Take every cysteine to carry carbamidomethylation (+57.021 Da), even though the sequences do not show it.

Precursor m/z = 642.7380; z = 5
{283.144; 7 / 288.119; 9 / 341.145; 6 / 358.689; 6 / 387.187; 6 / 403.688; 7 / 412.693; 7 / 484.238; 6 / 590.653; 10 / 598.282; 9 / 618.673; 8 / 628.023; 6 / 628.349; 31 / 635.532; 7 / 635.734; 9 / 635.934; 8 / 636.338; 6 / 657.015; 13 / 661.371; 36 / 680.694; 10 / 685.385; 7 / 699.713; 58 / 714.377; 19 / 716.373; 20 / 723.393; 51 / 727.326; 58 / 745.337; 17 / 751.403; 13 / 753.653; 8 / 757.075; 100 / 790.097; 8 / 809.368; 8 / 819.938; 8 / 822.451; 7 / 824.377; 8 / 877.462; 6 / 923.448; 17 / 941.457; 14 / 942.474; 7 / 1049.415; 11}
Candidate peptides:
#1 EAGTKEEPVTADVINPMALRQREELREK [high]
Modifications: none | Chemical formula: C135H229N41O47S | Monoisotopic mass: 3208.6510 Da | Intensity explained: 71% | Species: Homo sapiens | Observed mass: 3208.654 Da | Residues the ladder does not order: E1-E7, N15-K28
Explained peaks: [(288.119, "int TAD"), (341.145, "b(4)-H2O"), (387.187, "int KEE"), (412.693, "b(8)-H2O++"), (484.238, "int KEEP"), (590.653, "y(14)+++"), (598.282, "b(6)-H2O"), (628.349, "y(15)+++"), (661.371, "y(16)+++"), (699.713, "y(17)+++"), (723.393, "y(18)+++"), (727.326, "b(7)-H2O"), (745.337, "b(7)"), (757.075, "y(19)+++"), (790.097, "y(20)+++"), (819.938, "y(13)-NH3++"), (822.451, "y(21)+++"), (824.377, "b(8)-H2O"), (923.448, "b(9)-H2O"), (941.457, "b(9)")]

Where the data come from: Sample: Homo sapiens. Experimental condition: strain: U2OS; treatment: hydroxyurea; time: 24 h; extract: His10-SUMO-2 conjugate purification (denaturing). Digestion was done with trypsin. The technique used to fragment the peptides was HCD.